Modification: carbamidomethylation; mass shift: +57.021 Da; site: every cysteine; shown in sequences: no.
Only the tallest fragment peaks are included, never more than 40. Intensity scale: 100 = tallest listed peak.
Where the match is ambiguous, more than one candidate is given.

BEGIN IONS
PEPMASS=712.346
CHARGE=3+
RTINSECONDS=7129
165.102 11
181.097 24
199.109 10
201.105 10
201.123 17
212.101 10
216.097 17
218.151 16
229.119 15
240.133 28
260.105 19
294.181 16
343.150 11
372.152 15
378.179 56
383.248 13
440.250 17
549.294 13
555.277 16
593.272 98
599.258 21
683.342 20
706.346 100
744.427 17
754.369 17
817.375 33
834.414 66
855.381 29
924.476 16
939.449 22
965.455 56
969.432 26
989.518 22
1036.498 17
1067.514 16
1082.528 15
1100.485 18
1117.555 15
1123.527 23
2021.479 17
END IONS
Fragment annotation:
218.151,y(2) +AK
378.179,y(3) +C
593.272,y(5) +SQ
706.346,y(6) +L
834.414,y(7) +Q
965.455,y(8) +M
1036.498,y(9) +A
1123.527,y(10) +S
201.123,y(2)-NH3
817.375,y(7)-NH3
240.133,b(3)-H2O
1067.514,precursor 2+
181.097,int. PT-H2O
199.109,int. PT
216.097,int. SQ
260.105,int. MQ
372.152,int. QDQ
440.250,int. PTIQ
555.277,int. PTIQD
683.342,int. PTIQDQ
Ranking:
  ASVPTIQDQASAMQLSQCAK at M+1 | fair
  ASVPTIQ[+0.9840]DQASAMQLSQCAK | speculative
  ASVPTIQDQ[+0.9840]ASAMQLSQCAK | speculative
Precursor neutral mass: 2134.016 Da (M+1 peak)

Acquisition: The sample originates from Homo sapiens. The sample: material: omental adipose tissue; method: label-free, Q Exactive. The peptides result from digestion with trypsin. Acquired with HCD fragmentation.